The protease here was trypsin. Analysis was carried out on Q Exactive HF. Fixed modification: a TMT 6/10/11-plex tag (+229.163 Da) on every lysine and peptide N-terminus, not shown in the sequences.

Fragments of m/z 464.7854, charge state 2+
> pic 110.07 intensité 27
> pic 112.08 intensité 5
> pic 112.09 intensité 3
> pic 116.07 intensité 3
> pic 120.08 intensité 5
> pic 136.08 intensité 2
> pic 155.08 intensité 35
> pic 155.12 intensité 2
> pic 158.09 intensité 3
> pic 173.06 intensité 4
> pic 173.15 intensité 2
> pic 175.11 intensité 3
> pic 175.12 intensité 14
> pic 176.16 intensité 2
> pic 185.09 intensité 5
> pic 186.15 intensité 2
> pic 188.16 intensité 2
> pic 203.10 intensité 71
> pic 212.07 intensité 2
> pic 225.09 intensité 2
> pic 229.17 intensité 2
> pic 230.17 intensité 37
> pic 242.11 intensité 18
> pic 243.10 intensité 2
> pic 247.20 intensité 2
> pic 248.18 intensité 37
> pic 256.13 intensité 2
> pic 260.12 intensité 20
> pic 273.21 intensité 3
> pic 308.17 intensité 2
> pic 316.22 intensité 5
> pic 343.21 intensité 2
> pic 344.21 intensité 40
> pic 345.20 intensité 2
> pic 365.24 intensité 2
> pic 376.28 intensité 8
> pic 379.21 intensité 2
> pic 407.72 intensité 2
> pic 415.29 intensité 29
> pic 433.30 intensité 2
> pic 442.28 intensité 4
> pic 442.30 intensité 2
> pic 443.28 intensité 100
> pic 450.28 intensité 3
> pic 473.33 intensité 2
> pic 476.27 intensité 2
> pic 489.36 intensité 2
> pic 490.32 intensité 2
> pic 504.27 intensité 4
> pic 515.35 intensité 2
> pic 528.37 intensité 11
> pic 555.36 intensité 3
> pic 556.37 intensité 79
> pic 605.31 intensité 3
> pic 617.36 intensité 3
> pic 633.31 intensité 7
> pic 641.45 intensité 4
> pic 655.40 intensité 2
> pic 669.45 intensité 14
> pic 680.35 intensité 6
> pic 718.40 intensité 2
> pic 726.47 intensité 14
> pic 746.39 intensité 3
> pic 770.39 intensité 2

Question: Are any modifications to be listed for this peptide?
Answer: No, there is none to report.

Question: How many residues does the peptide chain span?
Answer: 7 residues.

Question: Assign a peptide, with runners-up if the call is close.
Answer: NVIIGPS - 99%

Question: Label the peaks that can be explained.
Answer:
- 155.08: internal-GP
- 185.09: y2-H2O
- 203.10: y2
- 230.17: intact tag
- 242.11: y3-H2O
- 260.12: y3
- 316.22: a1
- 344.21: b1
- 415.29: a2
- 443.28: b2
- 528.37: a3
- 556.37: b3
- 641.45: a4
- 669.45: b4
- 726.47: b5

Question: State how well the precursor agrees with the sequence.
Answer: m/z calculated: 464.7869. Resulting error: -3.2 ppm.

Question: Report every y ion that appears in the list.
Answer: y2 and y3.

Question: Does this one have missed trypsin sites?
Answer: No missed cleavages.

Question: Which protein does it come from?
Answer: Protein-glutamine gamma-glutamyltransferase 2 (TGM2, A0A9L0SHK9), residues 621 to 627.